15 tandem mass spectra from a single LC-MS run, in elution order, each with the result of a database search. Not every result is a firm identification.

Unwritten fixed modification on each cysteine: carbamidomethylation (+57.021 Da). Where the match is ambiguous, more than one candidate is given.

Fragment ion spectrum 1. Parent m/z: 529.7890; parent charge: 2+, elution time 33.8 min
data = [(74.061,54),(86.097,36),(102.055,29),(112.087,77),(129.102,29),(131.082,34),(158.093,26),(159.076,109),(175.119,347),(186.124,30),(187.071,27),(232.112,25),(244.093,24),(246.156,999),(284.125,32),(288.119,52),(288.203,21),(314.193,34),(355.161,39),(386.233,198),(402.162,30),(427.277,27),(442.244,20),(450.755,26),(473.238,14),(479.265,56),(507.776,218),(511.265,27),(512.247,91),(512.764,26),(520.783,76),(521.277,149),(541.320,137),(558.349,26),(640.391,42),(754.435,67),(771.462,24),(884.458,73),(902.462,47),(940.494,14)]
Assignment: TGENVNIRR (very strong)
Annotation:
y1	175.12
y4	558.35
y6	771.46
y6++	386.23
y7++	450.76
y8++	479.27
b2	159.08
b3	288.12
b4	402.16
b8	884.46
y1-NH3	158.09
y2-NH3	314.19
y3-NH3	427.28
y4-NH3	541.32
y5-NH3	640.39
y6-NH3	754.44
y7-NH3++	442.24
y8-NH3	940.49
a1	74.06
a2	131.08
prec-H2O++	520.78
prec-NH3++	521.28
internal-GE	187.07
internal-EN	244.09
Imm-L/I	86.10
Imm-E	102.06
Imm-R-NH3	112.09

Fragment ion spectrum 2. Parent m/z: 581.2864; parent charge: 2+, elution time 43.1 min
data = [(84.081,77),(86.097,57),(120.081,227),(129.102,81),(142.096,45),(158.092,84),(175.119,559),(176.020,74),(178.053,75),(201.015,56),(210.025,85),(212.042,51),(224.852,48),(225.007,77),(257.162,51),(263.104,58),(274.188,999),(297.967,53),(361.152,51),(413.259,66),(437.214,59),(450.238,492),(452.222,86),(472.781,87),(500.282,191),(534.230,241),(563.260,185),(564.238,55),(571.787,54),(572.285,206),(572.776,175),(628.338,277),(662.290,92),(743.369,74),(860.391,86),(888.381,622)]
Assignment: FDRDQPEVR (very strong)
Annotation:
y1	175.12
y2	274.19
y4	500.28
y5	628.34
y6	743.37
y7++	450.24
b2	263.10
b4	534.23
b5	662.29
b7	888.38
y1-NH3	158.09
y2-NH3	257.16
a7	860.39
prec-H2O++	572.29
prec-NH3++	572.78
Imm-F	120.08

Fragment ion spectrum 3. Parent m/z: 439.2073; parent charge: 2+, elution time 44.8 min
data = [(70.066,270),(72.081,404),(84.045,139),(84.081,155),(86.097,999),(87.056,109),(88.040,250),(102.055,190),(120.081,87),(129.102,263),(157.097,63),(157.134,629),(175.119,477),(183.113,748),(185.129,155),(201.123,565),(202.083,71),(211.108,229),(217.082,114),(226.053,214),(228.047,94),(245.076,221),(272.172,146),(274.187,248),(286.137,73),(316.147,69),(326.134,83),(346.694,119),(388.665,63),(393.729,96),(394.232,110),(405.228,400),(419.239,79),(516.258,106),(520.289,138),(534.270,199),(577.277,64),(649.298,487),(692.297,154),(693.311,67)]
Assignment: EVDEMVR (strong)
Annotation:
y1	175.12
y2	274.19
y3	405.23
y4	534.27
y5	649.30
y4-H2O	516.26
b2-H2O	211.11
b3-H2O	326.13
a1	102.06
a2	201.12
a3	316.15
Imm-V	72.08
Imm-E-H2O	84.05
Imm-D	88.04

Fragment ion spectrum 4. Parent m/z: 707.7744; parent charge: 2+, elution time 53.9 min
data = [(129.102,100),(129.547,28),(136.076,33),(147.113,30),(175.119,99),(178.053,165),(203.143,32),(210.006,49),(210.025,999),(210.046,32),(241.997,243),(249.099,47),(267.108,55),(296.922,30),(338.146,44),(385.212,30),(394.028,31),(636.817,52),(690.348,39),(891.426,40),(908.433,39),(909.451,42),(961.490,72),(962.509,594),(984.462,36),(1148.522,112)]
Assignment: no confident match

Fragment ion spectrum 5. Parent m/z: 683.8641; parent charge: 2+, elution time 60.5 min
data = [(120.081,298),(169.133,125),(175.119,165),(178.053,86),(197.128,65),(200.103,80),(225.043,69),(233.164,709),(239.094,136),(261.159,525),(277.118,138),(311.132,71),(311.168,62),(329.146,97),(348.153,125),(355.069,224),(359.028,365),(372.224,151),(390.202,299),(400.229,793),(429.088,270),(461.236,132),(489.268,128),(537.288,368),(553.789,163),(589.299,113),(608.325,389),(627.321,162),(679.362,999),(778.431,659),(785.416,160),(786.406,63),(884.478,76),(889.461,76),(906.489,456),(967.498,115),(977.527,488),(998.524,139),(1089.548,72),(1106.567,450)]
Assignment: LFEAQVAAHPQR (very strong)
Annotation:
y1	175.12
y3	400.23
y4	537.29
y5	608.33
y6	679.36
y7	778.43
y8	906.49
y9	977.53
y9++	489.27
y10	1106.57
y10++	553.79
y11++	627.32
b2	261.16
b3	390.20
b4	461.24
b5	589.30
b9	967.50
y8-NH3	889.46
y10-NH3	1089.55
a2	233.16
internal-AQ	200.10
internal-FE	277.12
internal-EAQ	329.15
internal-FEA	348.15
Imm-F	120.08

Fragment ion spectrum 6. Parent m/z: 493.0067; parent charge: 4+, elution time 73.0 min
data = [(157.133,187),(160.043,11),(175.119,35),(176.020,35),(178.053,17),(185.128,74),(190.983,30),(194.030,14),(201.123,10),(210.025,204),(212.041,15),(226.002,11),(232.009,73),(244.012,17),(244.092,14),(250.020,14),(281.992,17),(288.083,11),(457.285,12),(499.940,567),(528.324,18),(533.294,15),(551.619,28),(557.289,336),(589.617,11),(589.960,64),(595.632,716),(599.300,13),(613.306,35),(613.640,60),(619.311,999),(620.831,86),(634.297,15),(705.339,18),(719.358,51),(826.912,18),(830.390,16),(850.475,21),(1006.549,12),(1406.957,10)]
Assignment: LADGDTRPGRECIAGKPR (strong)
Annotation:
y1	175.12
y4	457.29
y5	528.32
y11++	620.83
y13+++	499.94
y15+++	557.29
y16+++	595.63
y17+++	619.31
b2	185.13
y15-NH3++	826.91
a2	157.13
internal-ADG	244.09
internal-DGD	288.08

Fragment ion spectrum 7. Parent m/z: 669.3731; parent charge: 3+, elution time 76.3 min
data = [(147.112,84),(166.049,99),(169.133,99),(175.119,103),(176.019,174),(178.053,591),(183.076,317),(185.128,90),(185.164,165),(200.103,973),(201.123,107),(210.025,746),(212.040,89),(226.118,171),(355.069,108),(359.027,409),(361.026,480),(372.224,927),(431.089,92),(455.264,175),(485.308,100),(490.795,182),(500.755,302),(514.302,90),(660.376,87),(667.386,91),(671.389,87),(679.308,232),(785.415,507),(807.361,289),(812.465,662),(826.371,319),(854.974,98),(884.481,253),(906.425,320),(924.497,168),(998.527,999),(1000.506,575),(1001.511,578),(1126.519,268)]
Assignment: AQVTLKGNPVNVDGQLPQK (very strong)
Annotation:
y1	147.11
y3	372.22
y4	485.31
y7	785.42
y8	884.48
y9	998.53
b2	200.10
b8	812.47
b9++	455.26
b2-NH3	183.08
internal-VT	201.12
internal-PQ	226.12

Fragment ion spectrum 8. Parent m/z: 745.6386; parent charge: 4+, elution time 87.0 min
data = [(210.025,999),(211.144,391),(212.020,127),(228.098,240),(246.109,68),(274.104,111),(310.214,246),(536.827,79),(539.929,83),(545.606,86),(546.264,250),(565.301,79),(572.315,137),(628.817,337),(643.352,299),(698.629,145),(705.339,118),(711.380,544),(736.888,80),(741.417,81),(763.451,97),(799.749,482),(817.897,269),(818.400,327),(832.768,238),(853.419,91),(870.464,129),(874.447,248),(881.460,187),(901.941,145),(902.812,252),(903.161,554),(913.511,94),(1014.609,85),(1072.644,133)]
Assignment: DGTPIVPIREVPAPQGAVEGDHTAPTQAR (strong)
Annotation:
y5	572.32
y6	643.35
y8	881.46
y14++	705.34
y16++	817.90
y16+++	545.61
y17++	853.42
y18++	901.94
y23+++	799.75
y24+++	832.77
y25+++	870.46
y26+++	902.81
b3	274.10
b6-H2O	565.30
a3	246.11
internal-PIV	310.21
y16++ isotope	818.40

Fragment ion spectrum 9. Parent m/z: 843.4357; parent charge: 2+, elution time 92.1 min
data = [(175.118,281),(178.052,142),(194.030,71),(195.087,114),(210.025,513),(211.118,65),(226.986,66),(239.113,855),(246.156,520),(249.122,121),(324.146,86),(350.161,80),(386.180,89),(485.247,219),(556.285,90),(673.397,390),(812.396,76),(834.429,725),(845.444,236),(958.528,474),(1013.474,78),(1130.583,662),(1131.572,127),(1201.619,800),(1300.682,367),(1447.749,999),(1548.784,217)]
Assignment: HTFVAGDIGDSQLVAR (very strong)
Annotation:
y1	175.12
y2	246.16
y6	673.40
y8	845.44
y9	958.53
y11	1130.58
y12	1201.62
y13	1300.68
y14	1447.75
y15	1548.78
b2	239.11
b3	386.18
b4	485.25
b5	556.29
b10	1013.47
a2	211.12
prec-H2O++	834.43
internal-TF	249.12

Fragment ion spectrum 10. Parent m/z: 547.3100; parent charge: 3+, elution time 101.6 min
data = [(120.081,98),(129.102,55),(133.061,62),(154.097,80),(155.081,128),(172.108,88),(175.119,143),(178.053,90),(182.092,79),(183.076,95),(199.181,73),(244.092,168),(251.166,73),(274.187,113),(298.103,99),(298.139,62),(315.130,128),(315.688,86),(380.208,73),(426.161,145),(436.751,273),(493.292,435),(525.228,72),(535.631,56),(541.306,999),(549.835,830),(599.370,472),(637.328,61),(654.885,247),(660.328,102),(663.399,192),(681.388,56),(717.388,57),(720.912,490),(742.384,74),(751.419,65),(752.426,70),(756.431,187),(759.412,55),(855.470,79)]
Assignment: QADQVLLLEEGRLR (very strong)
Annotation:
y1	175.12
y4++	251.17
y5++	315.69
y6	759.41
y6++	380.21
y7++	436.75
y8++	493.29
y9++	549.84
y10++	599.37
y11++	663.40
y12++	720.91
y13++	756.43
b3	315.13
y6-NH3	742.38
y7-NH3	855.47
y11-NH3++	654.89
b2-H2O	182.09
b2-NH3	183.08
b3-NH3	298.10
b4-NH3	426.16
b5-NH3	525.23
b6-H2O	637.33
a2	172.11
prec-H2O+++	541.31
internal-DQ	244.09

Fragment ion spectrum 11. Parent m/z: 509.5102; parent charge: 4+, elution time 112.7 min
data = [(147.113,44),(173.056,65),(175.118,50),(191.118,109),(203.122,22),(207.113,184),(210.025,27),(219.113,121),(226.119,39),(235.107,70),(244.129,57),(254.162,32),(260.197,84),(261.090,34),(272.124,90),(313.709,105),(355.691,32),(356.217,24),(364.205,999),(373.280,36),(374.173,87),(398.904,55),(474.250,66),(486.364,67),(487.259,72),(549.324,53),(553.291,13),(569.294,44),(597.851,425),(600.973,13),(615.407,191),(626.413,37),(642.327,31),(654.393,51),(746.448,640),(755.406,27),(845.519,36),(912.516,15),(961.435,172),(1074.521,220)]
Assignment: AYIGAERIDGFDPRPMAR (weak)
Annotation:
y1	175.12
y4	474.25
y6++	364.21
y16+++	600.97
b2	235.11
y6-NH3++	355.69
a2	207.11
internal-PRPMA	553.29

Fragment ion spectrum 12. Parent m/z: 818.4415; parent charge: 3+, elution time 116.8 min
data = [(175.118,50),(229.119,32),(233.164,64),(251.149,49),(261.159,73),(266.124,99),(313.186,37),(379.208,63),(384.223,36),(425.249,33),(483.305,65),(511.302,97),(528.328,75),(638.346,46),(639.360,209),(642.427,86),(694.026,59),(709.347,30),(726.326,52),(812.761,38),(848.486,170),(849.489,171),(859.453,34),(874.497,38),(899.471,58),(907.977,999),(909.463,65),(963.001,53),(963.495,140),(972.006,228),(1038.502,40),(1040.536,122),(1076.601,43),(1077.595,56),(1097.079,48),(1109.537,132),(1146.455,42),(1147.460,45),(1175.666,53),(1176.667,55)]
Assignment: FLLHQPSGGIQGPASNIEIYRR (strong)
Annotation:
y1	175.12
y6	849.49
y6++	425.25
y11++	638.35
y17++	907.98
y18++	972.01
y19++	1040.54
y19+++	694.03
y20++	1097.08
b2	261.16
b4	511.30
b5	639.36
b17++	859.45
y17-NH3++	899.47
y18-H2O++	963.00
y18-NH3++	963.50
a2	233.16
a4	483.31
prec-NH3+++	812.76
internal-LH	251.15
internal-HQ	266.12
internal-LHQ	379.21

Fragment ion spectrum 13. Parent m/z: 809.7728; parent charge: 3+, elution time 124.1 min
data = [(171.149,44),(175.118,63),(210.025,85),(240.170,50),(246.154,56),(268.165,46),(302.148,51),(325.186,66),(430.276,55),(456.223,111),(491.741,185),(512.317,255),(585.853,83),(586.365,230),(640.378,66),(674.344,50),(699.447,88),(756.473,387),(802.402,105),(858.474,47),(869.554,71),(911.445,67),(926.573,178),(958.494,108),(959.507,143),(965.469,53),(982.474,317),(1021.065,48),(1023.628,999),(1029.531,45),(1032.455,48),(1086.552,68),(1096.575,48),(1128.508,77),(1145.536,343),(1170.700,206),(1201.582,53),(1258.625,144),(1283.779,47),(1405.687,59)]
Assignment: no reliable match

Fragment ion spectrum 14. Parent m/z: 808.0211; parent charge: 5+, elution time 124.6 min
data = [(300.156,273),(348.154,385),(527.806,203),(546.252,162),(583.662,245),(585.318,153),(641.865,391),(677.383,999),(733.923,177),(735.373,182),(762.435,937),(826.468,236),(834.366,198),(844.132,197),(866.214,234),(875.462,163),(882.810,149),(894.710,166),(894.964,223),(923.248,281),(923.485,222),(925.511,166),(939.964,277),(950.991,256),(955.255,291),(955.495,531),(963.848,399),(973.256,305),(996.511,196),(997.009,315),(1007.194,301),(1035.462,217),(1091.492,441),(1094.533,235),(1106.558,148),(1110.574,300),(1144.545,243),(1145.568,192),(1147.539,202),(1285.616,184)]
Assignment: FAELDGAWKEPFDAQRPLDTPQGIALDRPQVATQVR (strong)
Annotation:
y9++	527.81
y10++	585.32
y11++	641.87
y12++	677.38
y13++	733.92
y14++	762.44
y15++	826.47
y16+++	583.66
y17++	925.51
y23+++	844.13
y26+++	963.85
b3	348.15
b10	1147.54
b20++	1144.55
b23++	1285.62
internal-ALD	300.16

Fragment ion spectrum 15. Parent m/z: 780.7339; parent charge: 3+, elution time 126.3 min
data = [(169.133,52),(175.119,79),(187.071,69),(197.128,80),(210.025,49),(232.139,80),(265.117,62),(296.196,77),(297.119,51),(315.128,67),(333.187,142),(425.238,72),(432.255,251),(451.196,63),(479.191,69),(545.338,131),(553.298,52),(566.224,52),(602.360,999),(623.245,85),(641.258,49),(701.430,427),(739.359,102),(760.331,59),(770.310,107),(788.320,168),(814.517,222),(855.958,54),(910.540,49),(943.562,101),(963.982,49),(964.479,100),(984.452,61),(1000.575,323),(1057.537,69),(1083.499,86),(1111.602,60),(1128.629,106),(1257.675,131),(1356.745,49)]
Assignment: EYGFSGFPVVEQGELVGIVTGR (very strong)
Annotation:
y1	175.12
y2	232.14
y3	333.19
y4	432.26
y5	545.34
y6	602.36
y7	701.43
y8	814.52
y9	943.56
y10	1000.58
y11	1128.63
y12	1257.68
y13	1356.75
b6	641.26
b7	788.32
b9	984.45
y11-NH3	1111.60
b4-H2O	479.19
b5-H2O	566.22
b6-H2O	623.25
b7-H2O	770.31
a2	265.12
a7	760.33
internal-PV-CO	169.13
internal-GE	187.07
internal-PV	197.13
internal-PVV	296.20
internal-EQG-H2O	297.12
internal-EQG	315.13
internal-PVVE	425.24
internal-PVVEQ	553.30

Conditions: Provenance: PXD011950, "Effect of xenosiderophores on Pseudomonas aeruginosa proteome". The sample analysed here came from Pseudomonas aeruginosa PAO1. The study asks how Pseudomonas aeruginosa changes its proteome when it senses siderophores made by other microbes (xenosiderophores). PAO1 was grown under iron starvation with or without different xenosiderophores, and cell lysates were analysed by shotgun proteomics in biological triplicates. Recorded for this sample: strain: PAO1; material: cell lysate; medium: iron-starvation medium. The sample was digested using trypsin. The peptides were measured on Q Exactive.